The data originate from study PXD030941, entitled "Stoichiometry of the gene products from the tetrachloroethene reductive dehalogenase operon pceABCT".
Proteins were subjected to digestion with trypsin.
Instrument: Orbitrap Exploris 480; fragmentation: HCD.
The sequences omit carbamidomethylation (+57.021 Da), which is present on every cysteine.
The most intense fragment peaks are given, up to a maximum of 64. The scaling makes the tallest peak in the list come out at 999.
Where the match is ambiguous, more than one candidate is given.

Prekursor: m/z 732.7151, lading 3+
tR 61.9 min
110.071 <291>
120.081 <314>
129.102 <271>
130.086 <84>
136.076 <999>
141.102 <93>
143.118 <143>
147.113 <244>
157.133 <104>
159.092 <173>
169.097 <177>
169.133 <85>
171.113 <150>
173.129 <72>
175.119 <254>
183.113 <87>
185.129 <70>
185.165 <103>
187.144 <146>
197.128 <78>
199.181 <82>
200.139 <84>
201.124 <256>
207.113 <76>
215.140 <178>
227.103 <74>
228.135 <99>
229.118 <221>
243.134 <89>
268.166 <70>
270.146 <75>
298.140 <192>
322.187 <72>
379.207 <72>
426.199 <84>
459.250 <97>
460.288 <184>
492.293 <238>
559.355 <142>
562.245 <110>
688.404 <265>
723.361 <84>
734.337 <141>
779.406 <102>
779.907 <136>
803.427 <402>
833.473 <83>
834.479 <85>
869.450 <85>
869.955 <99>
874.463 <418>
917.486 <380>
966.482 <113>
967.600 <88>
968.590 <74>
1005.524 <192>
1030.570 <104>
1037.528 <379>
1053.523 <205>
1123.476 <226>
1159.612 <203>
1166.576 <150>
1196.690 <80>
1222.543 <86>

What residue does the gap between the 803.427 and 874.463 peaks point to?
Measured gap 71.036 versus residue mass 71.037: a match to alanine (A).

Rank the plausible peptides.
  IAHGLPVGGDLEYADEVTIAR (confidence 99%)

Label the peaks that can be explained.
175.119 [y1], 460.288 [y4], 559.355 [y5], 803.427 [y7], 874.463 [y8], 1037.528 [y9], 1166.576 [y10], 185.129 [b2], 322.187 [b3], 379.207 [b4], 492.293 [b5], 917.486 [b10], 459.250 [b10++], 1030.570 [b11], 1159.612 [b12], 157.133 [a2], 143.118 [internal GL-CO], 169.133 [internal PV-CO], 171.113 [internal GL], 173.129 [internal VT-CO], 183.113 [internal VT-H2O], 187.144 [internal TI-CO], 197.128 [internal PV], 201.124 [internal VT], 215.140 [internal TI], 229.118 [internal DL], 243.134 [internal LE], 268.166 [internal GLP], 426.199 [internal PVGGD], 110.071 [imm(H)], 136.076 [imm(Y)]

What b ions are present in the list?
b2, b3, b4, b5, b10, b11 and b12.

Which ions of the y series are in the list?
y1, y4, y5, y7, y8, y9 and y10.

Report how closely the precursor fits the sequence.
The deviation from the calculated m/z of 732.7147 is +0.6 ppm.